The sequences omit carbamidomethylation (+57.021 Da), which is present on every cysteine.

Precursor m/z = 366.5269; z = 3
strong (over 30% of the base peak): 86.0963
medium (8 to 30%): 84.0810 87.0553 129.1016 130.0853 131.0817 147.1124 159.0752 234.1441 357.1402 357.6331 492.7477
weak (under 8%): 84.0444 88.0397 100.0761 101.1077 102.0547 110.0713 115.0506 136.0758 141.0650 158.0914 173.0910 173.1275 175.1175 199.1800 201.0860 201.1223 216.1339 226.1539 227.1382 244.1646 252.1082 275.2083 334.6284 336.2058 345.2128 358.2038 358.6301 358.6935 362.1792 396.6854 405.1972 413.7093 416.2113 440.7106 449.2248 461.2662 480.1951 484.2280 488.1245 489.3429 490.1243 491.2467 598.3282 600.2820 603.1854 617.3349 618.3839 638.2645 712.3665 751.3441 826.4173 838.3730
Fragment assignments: 84.0810 is imm(K-NH3); 86.0963 is imm(L/I); 87.0553 is imm(N); 101.1077 is imm(K); 110.0713 is imm(H); 129.1016 is y(1)-H2O; 130.0853 is y(1)-NH3; 131.0817 is SA-CO internal; 141.0650 is SA-H2O internal; 147.1124 is y(1); 159.0752 is SA internal; 173.1275 is a(2); 201.1223 is b(2); 216.1339 is y(2)-H2O; 234.1441 is y(2); 244.1646 is a(3); 252.1082 is NH internal; 405.1972 is y(7)-NH3^2; 413.7093 is y(7)^2; 440.7106 is y(8)-NH3^2; 449.2248 is y(8)^2; 461.2662 is y(4); 480.1951 is NNHN internal; 484.2280 is y(9)-NH3^2; 492.7477 is y(9)^2; 598.3282 is y(5); 712.3665 is y(6); 751.3441 is b(7); 826.4173 is y(7)
First choice: ISANNHNISK [very high, 99%]
Precursor mass error: -3.3 ppm
Explained intensity: 71%
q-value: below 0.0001

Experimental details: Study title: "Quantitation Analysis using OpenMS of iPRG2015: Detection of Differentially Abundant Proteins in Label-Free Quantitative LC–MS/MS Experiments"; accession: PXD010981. Sample organism: Saccharomyces cerevisiae. Yeast tryptic digest (200 ng) spiked with six protein digests; reduced, iodoacetamide-alkylated, trypsin digested; 110 min C18 nanoLC gradient on Easy-nLC 1000; Q Exactive DDA top-10 HCD, profile mode. Peptides were generated by digestion with trypsin. MS2 spectra: HCD, acquired on Q Exactive.